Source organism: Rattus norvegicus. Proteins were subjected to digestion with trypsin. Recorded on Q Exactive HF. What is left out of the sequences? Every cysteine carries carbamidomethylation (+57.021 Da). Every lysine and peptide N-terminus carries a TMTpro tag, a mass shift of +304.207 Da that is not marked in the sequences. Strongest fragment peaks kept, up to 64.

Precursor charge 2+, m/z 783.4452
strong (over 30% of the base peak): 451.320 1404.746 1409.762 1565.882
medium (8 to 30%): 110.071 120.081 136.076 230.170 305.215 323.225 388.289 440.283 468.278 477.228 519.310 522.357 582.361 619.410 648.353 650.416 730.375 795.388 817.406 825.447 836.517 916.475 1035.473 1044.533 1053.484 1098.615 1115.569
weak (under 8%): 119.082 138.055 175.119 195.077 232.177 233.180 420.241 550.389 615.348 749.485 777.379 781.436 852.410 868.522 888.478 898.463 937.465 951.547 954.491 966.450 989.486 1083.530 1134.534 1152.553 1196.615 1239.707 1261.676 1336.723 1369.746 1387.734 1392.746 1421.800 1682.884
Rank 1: YFDSVQAK
Chance of being right: 99%
Mods: only the fixed ones | Elemental formula: C60[13C]14H114N12[15N]4O20 | Error: +0.8 ppm | Share of listed intensity explained: 46% | Bond coverage: 7 of 7 | Neutral mass: 1564.876 Da | Order taken from the database: none
Fragment matches: 1565.882 [parent], 451.320 [y1], 730.375 [b3], 1044.533 [b6], 305.215 [whole tag], 522.357 [y2], 817.406 [b4], 836.517 [y5], 650.416 [y3], 468.278 [b1], 916.475 [b5], 120.081 [imm F], 1098.615 [y7], 1115.569 [b7], 136.076 [imm Y], 440.283 [a1], 888.478 [a5], 615.348 [b2], 951.547 [y6], 898.463 [b5-H2O], 749.485 [y4]
Likely co-fragmented peptide: DVEM[Oxidation]GNSVIEENEMK/3 at m/z 783.39, with 519.310 [b2], 582.361 [y2], 648.353 [b3], 795.388 [b4], 825.447 [y4], 852.410 [b5], 954.491 [y5], 966.450 [b6], 1053.484 [b7], 1083.530 [y6], 1152.553 [b8], 1196.615 [y7]